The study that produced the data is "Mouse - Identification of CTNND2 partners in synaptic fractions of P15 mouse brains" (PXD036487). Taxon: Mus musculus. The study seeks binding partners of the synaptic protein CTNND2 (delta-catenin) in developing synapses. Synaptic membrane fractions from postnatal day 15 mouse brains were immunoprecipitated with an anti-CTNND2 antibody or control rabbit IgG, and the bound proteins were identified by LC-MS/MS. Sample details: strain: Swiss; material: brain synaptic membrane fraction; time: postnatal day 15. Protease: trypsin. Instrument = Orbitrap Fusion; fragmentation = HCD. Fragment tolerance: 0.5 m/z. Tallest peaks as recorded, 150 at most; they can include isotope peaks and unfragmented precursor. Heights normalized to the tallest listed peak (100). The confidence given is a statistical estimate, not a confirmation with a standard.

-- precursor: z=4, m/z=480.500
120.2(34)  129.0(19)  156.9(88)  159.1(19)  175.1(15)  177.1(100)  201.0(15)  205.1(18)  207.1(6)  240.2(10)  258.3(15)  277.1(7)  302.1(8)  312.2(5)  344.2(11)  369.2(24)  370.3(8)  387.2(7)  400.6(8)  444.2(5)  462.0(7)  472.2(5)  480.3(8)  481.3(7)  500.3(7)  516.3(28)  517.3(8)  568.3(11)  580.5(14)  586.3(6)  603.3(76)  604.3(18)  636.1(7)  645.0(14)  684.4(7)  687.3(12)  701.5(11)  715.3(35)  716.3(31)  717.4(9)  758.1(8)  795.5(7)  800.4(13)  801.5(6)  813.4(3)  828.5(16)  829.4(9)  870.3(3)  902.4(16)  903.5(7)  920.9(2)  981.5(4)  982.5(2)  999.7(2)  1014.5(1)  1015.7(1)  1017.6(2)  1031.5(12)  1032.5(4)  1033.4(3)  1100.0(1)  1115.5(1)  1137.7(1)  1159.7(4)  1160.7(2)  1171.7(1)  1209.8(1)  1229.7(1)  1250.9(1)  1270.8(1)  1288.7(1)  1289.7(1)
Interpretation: GFEALIEKEWISFGHR (high, 99%)
PTMs: none
Molecular formula: C90H131N23O24
Monoisotopic mass: 1917.9737 Da
Share of listed intensity explained: 58%
Bonds covered: 13 of 15
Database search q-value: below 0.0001
Protein match: Phosphatidylinositol-3-phosphate phosphatase MTMR1 (Mtmr1, Q9Z2C4)
Species: Mus musculus
Precursor neutral mass: 1917.971 Da
Order taken from the database: G1-F2, E3-A4
Peak labels:
120.2 → immonium F
159.1 → immonium W
175.1 → y1
177.1 → a2
205.1 → b2
302.1 → y5^2
312.2 → y2
369.2 → y3
370.3 → y3 isotope
516.3 → y4
517.3 → y4 isotope
580.5 → y9^2
586.3 → y5-17
603.3 → y5
604.3 → y5 isotope
645.0 → y10^2
701.5 → y11^2
716.3 → y6
717.4 → y6 isotope
758.1 → y12^2
795.5 → b14-18^2
902.4 → y7
903.5 → y7 isotope
1017.6 → b9
1031.5 → y8
1032.5 → y8 isotope
1159.7 → y9
1160.7 → y9 isotope
1288.7 → y10
1289.7 → y10 isotope